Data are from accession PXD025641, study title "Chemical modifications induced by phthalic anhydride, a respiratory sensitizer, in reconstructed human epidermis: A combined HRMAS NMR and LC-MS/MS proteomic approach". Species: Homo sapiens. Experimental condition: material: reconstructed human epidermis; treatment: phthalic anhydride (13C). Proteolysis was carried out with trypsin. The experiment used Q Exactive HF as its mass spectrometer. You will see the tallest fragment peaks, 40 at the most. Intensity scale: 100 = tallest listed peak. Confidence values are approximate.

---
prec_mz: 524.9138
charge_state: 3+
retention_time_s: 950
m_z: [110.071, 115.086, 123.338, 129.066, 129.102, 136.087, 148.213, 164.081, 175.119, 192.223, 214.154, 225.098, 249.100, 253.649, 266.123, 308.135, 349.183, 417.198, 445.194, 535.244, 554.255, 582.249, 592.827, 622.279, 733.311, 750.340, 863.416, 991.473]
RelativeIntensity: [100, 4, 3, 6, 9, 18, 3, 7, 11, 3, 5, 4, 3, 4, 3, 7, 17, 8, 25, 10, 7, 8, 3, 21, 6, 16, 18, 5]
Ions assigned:
110.071	Imm-H
136.087	a1+
164.081	b1+
175.119	y1+
225.098	internal SH
266.123	internal HQ
308.135	b3+
349.183	y3+
417.198	a4+
445.194	b4+
535.244	y5+
554.255	a5+
582.249	b5+
622.279	y6+
733.311	y7-NH3+
750.340	y7+
863.416	y8+
991.473	y9+
Top candidate: (+26)-HGSHHQLQSADSSR (90%)
Modified residues: an acetaldehyde adduct on the N-terminus | Precursor error: +0.4 ppm | Share of listed intensity explained: 87% | From protein: Filaggrin (FLG, P20930) | Position in protein: 2005-2018 | Observed mass: 1571.720 Da | Residues whose order the peaks leave open: G2-S3, A10-D11